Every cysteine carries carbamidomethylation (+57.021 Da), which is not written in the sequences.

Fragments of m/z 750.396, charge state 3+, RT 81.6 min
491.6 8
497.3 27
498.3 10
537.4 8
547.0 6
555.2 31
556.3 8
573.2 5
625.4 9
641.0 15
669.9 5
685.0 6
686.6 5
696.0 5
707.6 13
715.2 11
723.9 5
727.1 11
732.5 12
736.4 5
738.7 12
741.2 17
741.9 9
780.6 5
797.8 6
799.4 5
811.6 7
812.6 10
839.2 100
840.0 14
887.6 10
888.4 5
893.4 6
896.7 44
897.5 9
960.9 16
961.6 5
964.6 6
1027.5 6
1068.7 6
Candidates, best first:
- EAEKDPQLAAGLSQWKPQPR 0.90
Modifications: none
Intensity explained: 55%
Backbone bonds with an ion: 8 of 19
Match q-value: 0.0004
Ions assigned:
y4+ 497.3
y5+ 625.4
y6+ 811.6
y12++ 669.9
y15++ 839.2
y16++ 896.7
y17++ 960.9
y17+++ 641.0
y19+++ 707.6
b5+ 573.2
y16-H2O++ 887.6
b8-H2O+ 893.4
b9-H2O+ 964.6
y4+ M+1 498.3

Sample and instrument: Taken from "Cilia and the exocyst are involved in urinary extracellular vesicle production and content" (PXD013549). The sample material stems from Canis lupus familiaris. Experimental condition: strain: MDCK; material: extracellular vesicles from conditioned medium; medium: MEM with 5% exosome-depleted FBS; extract: ultracentrifugation pellet, tryptic digest. Enzymatic digestion was performed using trypsin. Spectra from LTQ Orbitrap Elite. MS2 resolution: low (0.5 m/z tolerance).